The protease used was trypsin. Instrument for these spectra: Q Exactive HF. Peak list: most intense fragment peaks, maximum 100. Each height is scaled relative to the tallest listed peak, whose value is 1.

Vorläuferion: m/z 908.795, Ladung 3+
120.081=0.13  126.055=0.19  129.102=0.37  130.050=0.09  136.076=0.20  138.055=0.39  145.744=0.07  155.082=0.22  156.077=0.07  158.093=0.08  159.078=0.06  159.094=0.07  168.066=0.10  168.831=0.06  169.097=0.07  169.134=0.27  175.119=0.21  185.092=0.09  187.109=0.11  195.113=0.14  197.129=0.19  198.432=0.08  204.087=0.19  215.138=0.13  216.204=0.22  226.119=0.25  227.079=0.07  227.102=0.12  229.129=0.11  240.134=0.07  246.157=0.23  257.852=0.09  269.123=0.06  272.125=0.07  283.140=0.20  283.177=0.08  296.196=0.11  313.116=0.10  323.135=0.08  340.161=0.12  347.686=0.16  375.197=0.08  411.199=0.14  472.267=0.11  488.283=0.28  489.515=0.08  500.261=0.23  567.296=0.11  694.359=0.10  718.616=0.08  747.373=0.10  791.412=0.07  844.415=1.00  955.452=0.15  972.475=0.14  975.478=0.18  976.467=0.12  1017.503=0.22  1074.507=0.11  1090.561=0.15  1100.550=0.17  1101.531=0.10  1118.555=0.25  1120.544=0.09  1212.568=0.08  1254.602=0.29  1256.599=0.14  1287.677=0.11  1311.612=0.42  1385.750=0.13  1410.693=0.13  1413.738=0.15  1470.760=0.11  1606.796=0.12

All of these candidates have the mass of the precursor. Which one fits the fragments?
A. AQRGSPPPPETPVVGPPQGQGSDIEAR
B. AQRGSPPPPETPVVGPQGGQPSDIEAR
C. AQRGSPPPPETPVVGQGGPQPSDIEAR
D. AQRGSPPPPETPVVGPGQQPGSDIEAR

The answer is D.

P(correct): 99%
Identified fragments:
155.082	int. GP
158.093	y1-NH3
169.134	int. PV-CO
175.119	y1
185.092	int. SP
195.113	int. PP
197.129	int. PV
226.119	int. QP
227.102	int. PE
229.129	y2-NH3
246.157	y2
283.140	int. PGQ
296.196	int. PVV
340.161	int. GPGQ
347.686	b7 2+
375.197	y3
411.199	int. PGQQ
488.283	y4
500.261	b5
694.359	b7
747.373	y7
791.412	b8
844.415	y8
955.452	y9-NH3
972.475	y9
1017.503	b10
1090.561	a11
1100.550	y10
1101.531	b11-NH3
1118.555	b11
1254.602	y12
1311.612	y13
1385.750	a14
1410.693	y14
1413.738	b14
1470.760	b15
1606.796	y16